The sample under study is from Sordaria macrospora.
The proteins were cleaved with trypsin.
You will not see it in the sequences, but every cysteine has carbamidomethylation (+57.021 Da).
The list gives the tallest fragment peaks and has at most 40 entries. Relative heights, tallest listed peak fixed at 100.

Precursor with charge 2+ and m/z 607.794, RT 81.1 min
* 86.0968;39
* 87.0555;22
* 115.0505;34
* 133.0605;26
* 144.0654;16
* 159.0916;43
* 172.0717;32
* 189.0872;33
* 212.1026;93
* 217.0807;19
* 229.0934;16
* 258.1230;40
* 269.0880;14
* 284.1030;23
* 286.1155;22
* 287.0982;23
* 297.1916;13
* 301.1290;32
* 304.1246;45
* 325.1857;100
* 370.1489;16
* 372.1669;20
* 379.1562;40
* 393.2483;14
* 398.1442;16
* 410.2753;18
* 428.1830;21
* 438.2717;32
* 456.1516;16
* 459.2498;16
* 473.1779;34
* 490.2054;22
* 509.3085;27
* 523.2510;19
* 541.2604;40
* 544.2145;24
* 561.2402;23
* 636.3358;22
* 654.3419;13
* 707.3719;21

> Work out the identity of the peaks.
imm L/I 86.0968, imm N 87.0555, y2-H2O 115.0505, y2 133.0605, imm W 159.0916, y3-H2O 172.0717, a2 189.0872, int. PN 212.1026, b2 217.0807, int. NGG 229.0934, int. AW 258.1230, y4-H2O 286.1155, y4-NH3 287.0982, int. WN 301.1290, y4 304.1246, int. PNL 325.1857, int. AWN 372.1669, b4 428.1830, int. PNLL 438.2717, y5-NH3 473.1779, y5 490.2054, int. PNLLA 509.3085, b5-H2O 523.2510, b5 541.2604, y6-NH3 544.2145, y6 561.2402, b6-H2O 636.3358, b6 654.3419, b7-H2O 707.3719

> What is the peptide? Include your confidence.
* DTPNLLAWNGGG - 99%

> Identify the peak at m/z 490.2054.
The ion y5 accounts for m/z 490.2054: the last 5 residues (WNGGG), charge 1+.